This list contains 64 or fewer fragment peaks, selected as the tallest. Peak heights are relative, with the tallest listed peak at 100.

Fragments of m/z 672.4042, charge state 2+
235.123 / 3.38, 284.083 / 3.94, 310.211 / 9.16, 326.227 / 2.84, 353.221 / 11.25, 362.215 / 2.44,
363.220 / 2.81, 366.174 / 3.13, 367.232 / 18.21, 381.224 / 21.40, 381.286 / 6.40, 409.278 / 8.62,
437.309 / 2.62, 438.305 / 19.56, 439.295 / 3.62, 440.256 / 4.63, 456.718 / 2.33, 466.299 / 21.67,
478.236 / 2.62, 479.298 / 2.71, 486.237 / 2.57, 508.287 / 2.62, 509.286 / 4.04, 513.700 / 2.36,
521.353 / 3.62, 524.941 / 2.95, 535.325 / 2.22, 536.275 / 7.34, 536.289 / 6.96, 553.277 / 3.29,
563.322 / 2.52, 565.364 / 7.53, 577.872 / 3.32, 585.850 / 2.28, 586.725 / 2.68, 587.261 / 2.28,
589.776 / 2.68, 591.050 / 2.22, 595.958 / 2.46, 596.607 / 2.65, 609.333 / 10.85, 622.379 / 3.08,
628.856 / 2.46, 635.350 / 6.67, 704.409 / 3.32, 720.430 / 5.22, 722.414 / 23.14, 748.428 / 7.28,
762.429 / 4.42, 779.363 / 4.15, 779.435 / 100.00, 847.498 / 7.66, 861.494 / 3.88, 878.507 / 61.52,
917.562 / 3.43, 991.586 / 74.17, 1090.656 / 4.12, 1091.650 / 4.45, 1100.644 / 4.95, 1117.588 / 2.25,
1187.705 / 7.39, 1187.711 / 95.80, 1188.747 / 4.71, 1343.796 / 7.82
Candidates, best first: {"GVPVLVGLLDHPK": "99%"}
Modifications: none; Precursor mass error: -2.5 ppm; Share of listed intensity explained: 74%; Bond coverage: 9 of 12; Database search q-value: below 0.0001; From protein: Catenin delta 1 (CTNND1, A0ABI0NUK1); Organism: Bos taurus; Measured neutral mass: 1342.794 Da; Order not shown by the fragments: G1-V2, L9-D10, P12-K13
Peak identities:
  310.211 internal PVL
  353.221 b4+
  366.174 internal LDH
  381.224 y3+
  409.278 internal VPVL
  438.305 a5+
  466.299 b5+
  478.236 y4-H2O+
  565.364 b6+
  585.850 y11-NH3++
  609.333 y5+
  622.379 b7+
  704.409 y6-H2O+
  722.414 y6+
  779.435 y7+
  878.507 y8+
  991.586 y9+
  1090.656 y10+
  1091.650 y10+ M+1
  1100.644 b11+
  1187.711 y11+
  1343.796 precursor+

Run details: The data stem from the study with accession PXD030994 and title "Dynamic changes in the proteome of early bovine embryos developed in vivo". Sample from Bos taurus. The digest was prepared with trypsin. These spectra were measured on timsTOF Pro.